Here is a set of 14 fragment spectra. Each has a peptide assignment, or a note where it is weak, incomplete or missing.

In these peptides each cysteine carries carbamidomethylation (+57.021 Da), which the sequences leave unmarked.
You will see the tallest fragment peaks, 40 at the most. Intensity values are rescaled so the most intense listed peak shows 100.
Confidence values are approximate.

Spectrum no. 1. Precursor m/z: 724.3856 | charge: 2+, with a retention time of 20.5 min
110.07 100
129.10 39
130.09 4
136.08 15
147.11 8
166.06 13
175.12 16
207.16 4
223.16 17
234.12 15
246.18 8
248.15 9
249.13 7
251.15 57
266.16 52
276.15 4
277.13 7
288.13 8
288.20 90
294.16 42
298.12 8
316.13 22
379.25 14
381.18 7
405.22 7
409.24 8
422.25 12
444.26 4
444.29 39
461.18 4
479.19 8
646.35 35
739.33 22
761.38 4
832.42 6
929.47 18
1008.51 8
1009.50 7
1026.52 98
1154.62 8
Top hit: [Carbamyl]-LHKPPADSGVDLR [0.99]
Formula: C62H102N20O20
Protein's organism: Homo sapiens
Fragment matches: {"H immonium": 110.07, "a1": 129.10, "y1": 175.12, "a2": 266.16, "b2-H2O": 276.15, "y2": 288.20, "b2": 294.16, "internal PPAD": 381.18, "b3-NH3": 405.22, "b3": 422.25, "y6": 646.35, "y7": 761.38, "y8": 832.42, "y9": 929.47, "y10-H2O": 1008.51, "y10-NH3": 1009.50, "y10": 1026.52, "y11": 1154.62}

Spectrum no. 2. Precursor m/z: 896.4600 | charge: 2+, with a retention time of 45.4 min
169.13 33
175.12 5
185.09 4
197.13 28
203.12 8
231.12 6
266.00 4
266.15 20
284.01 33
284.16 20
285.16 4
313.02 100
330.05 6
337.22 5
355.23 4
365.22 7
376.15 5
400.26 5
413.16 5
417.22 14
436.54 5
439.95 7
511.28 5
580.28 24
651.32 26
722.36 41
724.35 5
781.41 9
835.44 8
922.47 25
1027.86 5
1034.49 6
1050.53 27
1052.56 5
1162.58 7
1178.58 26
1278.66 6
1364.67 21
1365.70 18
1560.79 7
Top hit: MVPVSVQQSLAAYNQR via the M+1 peak [0.90]
Formula: C77H127N23O24S
Protein's organism: Homo sapiens
Fragment matches: {"internal VP-CO": 169.13, "y1": 175.12, "internal VP": 197.13, "a2": 203.12, "b2": 231.12, "internal PVS-H2O": 266.15, "internal PVS": 284.16, "y3": 417.22, "internal PVSVQ": 511.28, "y4": 580.28, "y5": 651.32, "y6": 722.36, "y7": 835.44, "y8": 922.47, "y9": 1050.53, "b10-NH3": 1052.56, "y10": 1178.58, "y12": 1364.67, "y14": 1560.79}

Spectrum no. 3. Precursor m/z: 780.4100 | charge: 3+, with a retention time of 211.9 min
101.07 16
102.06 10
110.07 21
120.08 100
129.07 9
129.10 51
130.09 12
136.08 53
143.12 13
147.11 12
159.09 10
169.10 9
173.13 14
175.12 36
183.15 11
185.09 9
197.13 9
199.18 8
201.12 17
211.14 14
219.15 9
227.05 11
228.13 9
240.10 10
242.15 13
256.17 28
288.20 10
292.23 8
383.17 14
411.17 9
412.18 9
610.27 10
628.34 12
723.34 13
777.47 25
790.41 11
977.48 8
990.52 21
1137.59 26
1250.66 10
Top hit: AAILQQTAEYIFSLEQEKTR [0.90]
Formula: C104H167N27O34
Protein's organism: Homo sapiens
Fragment matches: {"Q immonium": 101.07, "E immonium": 102.06, "F immonium": 120.08, "Y immonium": 136.08, "internal SL-CO": 173.13, "y1": 175.12, "internal SL": 201.12, "internal LQ": 242.15, "b3": 256.17, "y6": 790.41, "y16-NH3 2+": 977.48, "y8": 990.52, "y9": 1137.59}

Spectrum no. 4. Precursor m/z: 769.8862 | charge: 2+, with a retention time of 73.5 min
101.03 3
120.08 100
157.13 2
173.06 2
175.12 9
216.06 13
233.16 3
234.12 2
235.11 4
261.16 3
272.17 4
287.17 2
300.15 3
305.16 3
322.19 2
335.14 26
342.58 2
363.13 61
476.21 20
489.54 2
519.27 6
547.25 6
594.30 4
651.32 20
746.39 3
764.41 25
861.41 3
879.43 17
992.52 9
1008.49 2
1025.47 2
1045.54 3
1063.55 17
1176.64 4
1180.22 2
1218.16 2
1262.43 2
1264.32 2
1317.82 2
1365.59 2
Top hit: [Carbamyl]-GDFLALDLGGTNFR [0.99]
Formula: C68H103N19O22
Fragment matches: {"b1": 101.03, "F immonium": 120.08, "y1": 175.12, "b2": 216.06, "internal FL-CO": 233.16, "internal FL": 261.16, "internal ALD": 300.15, "y2-NH3": 305.16, "y2": 322.19, "a3": 335.14, "b3": 363.13, "b4": 476.21, "y4-H2O": 519.27, "b5": 547.25, "y5": 594.30, "y6": 651.32, "y7-H2O": 746.39, "y7": 764.41, "y8": 879.43, "y9": 992.52, "y10-H2O": 1045.54, "y10": 1063.55, "y11": 1176.64}

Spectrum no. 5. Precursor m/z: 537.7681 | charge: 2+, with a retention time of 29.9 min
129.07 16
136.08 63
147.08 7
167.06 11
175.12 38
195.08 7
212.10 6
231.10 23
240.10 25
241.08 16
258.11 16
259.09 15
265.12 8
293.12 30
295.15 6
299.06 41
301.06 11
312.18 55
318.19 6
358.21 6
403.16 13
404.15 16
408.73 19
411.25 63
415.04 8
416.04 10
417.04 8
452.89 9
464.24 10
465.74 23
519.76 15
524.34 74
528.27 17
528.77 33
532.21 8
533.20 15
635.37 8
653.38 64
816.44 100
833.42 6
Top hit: EQ[Deamidated]YELVHR [0.75]; else EQYELVHR via the M+1 peak [0.20]
Protein's organism: Homo sapiens
Fragment matches (first sequence): {"Y immonium": 136.08, "y1": 175.12, "a2": 231.10, "b2-H2O": 241.08, "b2": 259.09, "internal Q[Deamidated]Y-CO": 265.12, "internal Q[Deamidated]Y": 293.12, "y2-NH3": 295.15, "y2": 312.18, "y5-H2O 2+": 318.19, "b3-H2O": 404.15, "y6 2+": 408.73, "y3": 411.25, "y7-H2O 2+": 464.24, "y4": 524.34, "parent-H2O 2+": 528.77, "b4-H2O": 533.20, "y5-H2O": 635.37, "y5": 653.38, "y6": 816.44}

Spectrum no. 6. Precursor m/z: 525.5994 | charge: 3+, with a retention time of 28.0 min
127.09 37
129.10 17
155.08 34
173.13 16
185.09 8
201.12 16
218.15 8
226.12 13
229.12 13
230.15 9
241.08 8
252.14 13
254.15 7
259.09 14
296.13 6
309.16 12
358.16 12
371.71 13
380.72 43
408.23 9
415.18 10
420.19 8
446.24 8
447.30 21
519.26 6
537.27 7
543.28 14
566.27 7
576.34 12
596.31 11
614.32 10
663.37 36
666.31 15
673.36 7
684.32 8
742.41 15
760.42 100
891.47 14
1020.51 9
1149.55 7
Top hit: GPATVEEMPSETKAK [0.99]
Formula: C66H111N17O25S
Protein's organism: Homo sapiens
Fragment matches: {"a2": 127.09, "y1-H2O": 129.10, "b2": 155.08, "internal PS": 185.09, "y2-NH3": 201.12, "y2": 218.15, "b3": 226.12, "internal VE": 229.12, "internal TK": 230.15, "internal EE-H2O": 241.08, "internal EE": 259.09, "b4-H2O": 309.16, "internal VEE": 358.16, "y7-H2O 2+": 371.71, "y7 2+": 380.72, "b5-H2O": 408.23, "internal PSET": 415.18, "y8 2+": 446.24, "y4": 447.30, "b6-H2O": 537.27, "internal PSETK": 543.28, "y10-H2O 2+": 566.27, "y5": 576.34, "internal PSETKA": 614.32, "y6": 663.37, "b7-H2O": 666.31, "b7": 684.32, "y7-H2O": 742.41, "y7": 760.42, "y8": 891.47, "y9": 1020.51, "y10": 1149.55}

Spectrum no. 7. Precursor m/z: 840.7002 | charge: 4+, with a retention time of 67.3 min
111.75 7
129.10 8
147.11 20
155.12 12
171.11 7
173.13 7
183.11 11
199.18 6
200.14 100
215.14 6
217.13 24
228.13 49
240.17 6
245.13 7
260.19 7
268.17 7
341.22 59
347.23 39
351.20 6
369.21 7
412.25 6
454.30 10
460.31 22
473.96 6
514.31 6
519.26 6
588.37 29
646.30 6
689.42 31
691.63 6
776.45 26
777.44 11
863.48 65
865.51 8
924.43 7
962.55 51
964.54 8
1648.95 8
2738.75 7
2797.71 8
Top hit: NILIATGSEVTPFPGITIDEDTIVSSTGALSLK [0.90]
Formula: C149H247N35O52
Protein's organism: Homo sapiens
Fragment matches: {"y1-H2O": 129.10, "y1": 147.11, "internal GI": 171.11, "a2": 200.14, "internal IT": 215.14, "internal PF-CO": 217.13, "b2": 228.13, "internal PF": 245.13, "y2": 260.19, "internal PGI": 268.17, "b3": 341.22, "y3": 347.23, "internal PGIT": 369.21, "b4": 454.30, "y4": 460.31, "y6": 588.37, "y7": 689.42, "y8": 776.45, "y9": 863.48, "y10": 962.55}

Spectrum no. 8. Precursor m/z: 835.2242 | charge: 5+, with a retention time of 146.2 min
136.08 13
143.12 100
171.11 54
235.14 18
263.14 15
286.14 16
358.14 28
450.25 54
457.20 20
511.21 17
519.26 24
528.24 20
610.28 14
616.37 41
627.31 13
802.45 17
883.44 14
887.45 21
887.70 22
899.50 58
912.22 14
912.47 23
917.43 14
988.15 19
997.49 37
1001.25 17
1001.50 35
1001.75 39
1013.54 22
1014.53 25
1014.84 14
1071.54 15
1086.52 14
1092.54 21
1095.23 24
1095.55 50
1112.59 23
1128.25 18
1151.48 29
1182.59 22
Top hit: AVDNQVYVATASPARDDKASYVAWGHSTVVNPWGEVLAK [0.90]
Formula: C187H283N51O58
Protein's organism: Homo sapiens
Fragment matches: {"Y immonium": 136.08, "a2": 143.12, "b2": 171.11, "internal VY-CO": 235.14, "internal VY": 263.14, "b3": 286.14, "internal DNQ": 358.14, "y8 2+": 450.25, "internal VDNQ": 457.20, "b5-NH3": 511.21, "b5": 528.24, "b6-NH3": 610.28, "y6": 616.37, "b6": 627.31, "y7": 802.45, "y8": 899.50, "y9": 1013.54, "y30 3+": 1071.54, "y31 3+": 1095.23, "y32 3+": 1128.25, "y33 3+": 1182.59}

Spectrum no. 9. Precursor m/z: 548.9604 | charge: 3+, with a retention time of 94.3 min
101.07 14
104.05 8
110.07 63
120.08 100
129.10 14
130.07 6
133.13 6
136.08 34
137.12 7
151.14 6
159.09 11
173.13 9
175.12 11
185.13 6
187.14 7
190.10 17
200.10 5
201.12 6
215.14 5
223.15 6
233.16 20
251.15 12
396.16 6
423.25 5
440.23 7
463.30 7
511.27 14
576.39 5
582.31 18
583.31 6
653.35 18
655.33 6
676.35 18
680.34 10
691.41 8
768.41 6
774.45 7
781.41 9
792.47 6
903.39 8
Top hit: HLVLLDTAQAAAAGHR via the M+1 peak [0.75]; else HLVLLDTAQ[Deamidated]AAAAGHR [0.10]
Protein's organism: Homo sapiens
Fragment matches (first sequence): {"Q immonium": 101.07, "H immonium": 110.07, "y1": 175.12, "internal AAG": 200.10, "a2": 223.15, "b2": 251.15, "b8-H2O 2+": 423.25, "y4": 440.23, "b4": 463.30, "y5": 511.27, "b5": 576.39, "y6": 582.31, "y7": 653.35, "b6": 691.41, "b7-H2O": 774.45, "y8": 781.41, "b7": 792.47}

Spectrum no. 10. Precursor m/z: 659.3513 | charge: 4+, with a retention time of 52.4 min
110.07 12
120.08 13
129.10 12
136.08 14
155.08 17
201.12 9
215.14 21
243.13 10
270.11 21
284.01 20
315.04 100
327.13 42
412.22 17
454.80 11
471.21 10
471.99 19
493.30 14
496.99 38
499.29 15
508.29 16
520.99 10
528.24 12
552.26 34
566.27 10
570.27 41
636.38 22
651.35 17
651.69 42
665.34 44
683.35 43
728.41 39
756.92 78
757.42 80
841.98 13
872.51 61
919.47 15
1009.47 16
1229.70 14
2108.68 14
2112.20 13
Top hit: HTVTMIPGDGIGPELMLHVKSVFR [0.90]
Formula: C118H192N32O32S2
Protein's organism: Homo sapiens
Fragment matches: {"H immonium": 110.07, "F immonium": 120.08, "internal PG": 155.08, "internal TV": 201.12, "internal EL-CO": 215.14, "internal EL": 243.13, "internal PGD": 270.11, "internal PGDG": 327.13, "y8 2+": 493.30, "y4": 508.29, "b5-H2O": 552.26, "b5": 570.27, "y5": 636.38, "y18 3+": 651.35, "b6-H2O": 665.34, "b6": 683.35, "y12 2+": 728.41, "y13 2+": 756.92, "y13 2+ M+1": 757.42, "y15 2+": 841.98, "y7": 872.51, "b10": 1009.47, "y10": 1229.70}

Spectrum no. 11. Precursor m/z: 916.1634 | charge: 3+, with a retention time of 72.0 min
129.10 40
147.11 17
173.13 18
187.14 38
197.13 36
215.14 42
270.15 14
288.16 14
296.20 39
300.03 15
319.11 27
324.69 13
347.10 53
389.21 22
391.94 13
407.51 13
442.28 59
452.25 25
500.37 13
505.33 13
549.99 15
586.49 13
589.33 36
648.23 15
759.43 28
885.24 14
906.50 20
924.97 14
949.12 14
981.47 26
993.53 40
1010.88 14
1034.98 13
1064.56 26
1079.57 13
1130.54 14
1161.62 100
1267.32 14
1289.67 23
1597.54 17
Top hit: LTVSSLQESGLKVNQPASFAVSLNGAK via the M+1 peak [0.85]
Formula: C120H201N33O40
Protein's organism: Homo sapiens
Fragment matches: {"y1-H2O": 129.10, "y1": 147.11, "a2": 187.14, "b2-H2O": 197.13, "b2": 215.14, "internal TVS-H2O": 270.15, "internal TVS": 288.16, "b3-H2O": 296.20, "y4": 389.21, "y6": 589.33, "y8": 759.43, "y9": 906.50, "y10": 993.53, "y11": 1064.56, "y12": 1161.62, "y13": 1289.67}

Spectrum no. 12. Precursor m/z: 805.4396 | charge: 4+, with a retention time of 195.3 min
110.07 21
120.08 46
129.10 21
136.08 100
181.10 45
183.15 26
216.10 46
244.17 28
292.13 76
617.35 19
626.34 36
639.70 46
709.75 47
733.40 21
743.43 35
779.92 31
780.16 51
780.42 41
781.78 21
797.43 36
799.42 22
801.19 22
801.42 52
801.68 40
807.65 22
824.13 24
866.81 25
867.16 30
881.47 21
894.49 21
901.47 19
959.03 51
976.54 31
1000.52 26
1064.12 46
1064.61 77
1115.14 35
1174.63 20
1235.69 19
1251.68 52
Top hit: YQSNQQELTPLPLLKDVPASELHELLSR [0.90]
Formula: C143H232N38O46
Protein's organism: Homo sapiens
Fragment matches: {"H immonium": 110.07, "Y immonium": 136.08, "internal QS": 216.10, "b2": 292.13, "y5": 617.35, "y11 2+": 626.34, "y17 3+": 639.70, "y19 3+": 709.75, "y20 3+": 743.43, "y14 2+": 797.43, "parent-NH3 4+": 801.19, "y22 3+": 824.13, "y23 3+": 866.81, "y17 2+": 959.03, "y26 3+": 976.54, "y19 2+": 1064.12, "y19 2+ M+1": 1064.61, "y22 2+": 1235.69, "y11": 1251.68}

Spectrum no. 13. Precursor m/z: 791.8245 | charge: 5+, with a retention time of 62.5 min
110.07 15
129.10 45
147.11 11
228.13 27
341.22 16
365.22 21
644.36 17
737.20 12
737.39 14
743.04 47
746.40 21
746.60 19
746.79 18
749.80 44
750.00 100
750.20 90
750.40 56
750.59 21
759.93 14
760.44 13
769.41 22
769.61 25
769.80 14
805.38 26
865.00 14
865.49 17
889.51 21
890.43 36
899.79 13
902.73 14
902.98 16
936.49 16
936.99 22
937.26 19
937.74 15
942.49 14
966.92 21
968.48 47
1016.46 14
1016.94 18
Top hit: LPHSVLLEIQKELLDYKGVGISVLEM[Oxidation]SHRSSDFAK [0.90]
Formula: C177H288N46O54S
Protein's organism: Homo sapiens
Fragment matches: {"H immonium": 110.07, "y1-H2O": 129.10, "y1": 147.11, "y3": 365.22, "y20 3+": 743.04, "y33 5+": 749.80, "y33 5+ M+1": 750.00, "y33 5+ M+2": 750.20, "y33 5+ M+3": 750.40, "y14 2+": 805.38, "b15 2+": 865.00, "b15 2+ M+1": 865.49, "b8": 889.51, "y16 2+": 890.43, "y24 3+": 899.79, "y18-CH4SO 2+": 936.49, "y18-CH4SO 2+ M+1": 936.99, "y25 3+": 942.49, "y18 2+": 968.48}

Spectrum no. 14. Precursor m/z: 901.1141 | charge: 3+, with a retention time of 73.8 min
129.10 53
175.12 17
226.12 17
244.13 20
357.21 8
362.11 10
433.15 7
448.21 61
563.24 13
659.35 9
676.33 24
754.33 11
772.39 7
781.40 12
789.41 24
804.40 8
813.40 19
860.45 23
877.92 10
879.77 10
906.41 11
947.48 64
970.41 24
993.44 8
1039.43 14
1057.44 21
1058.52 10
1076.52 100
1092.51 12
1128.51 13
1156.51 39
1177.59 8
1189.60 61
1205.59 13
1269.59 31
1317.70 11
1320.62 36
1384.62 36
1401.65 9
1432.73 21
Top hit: RTM[Oxidation]YWTDSVLDKIESALLDGSER [0.99]
Formula: C116H185N31O41S
Protein's organism: Homo sapiens
Fragment matches: {"y1": 175.12, "internal DK": 244.13, "internal LDK": 357.21, "y4": 448.21, "y5": 563.24, "y12 2+": 659.35, "y6": 676.33, "b5": 754.33, "y7": 789.41, "b13-H2O 2+": 804.40, "b13 2+": 813.40, "y8": 860.45, "b14 2+": 877.92, "parent-CH4SO 3+": 879.77, "b7-CH4SO": 906.41, "y9": 947.48, "b7": 970.41, "b8-CH4SO": 993.44, "b8-H2O": 1039.43, "b8": 1057.44, "y10": 1076.52, "b9-CH4SO": 1092.51, "a9": 1128.51, "b9": 1156.51, "y11": 1189.60, "b10-CH4SO": 1205.59, "b10": 1269.59, "y12": 1317.70, "b11-CH4SO": 1320.62, "b11": 1384.62, "y13": 1432.73}

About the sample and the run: Species: Homo sapiens. The peptides result from digestion with trypsin. Fragmentation mode: HCD.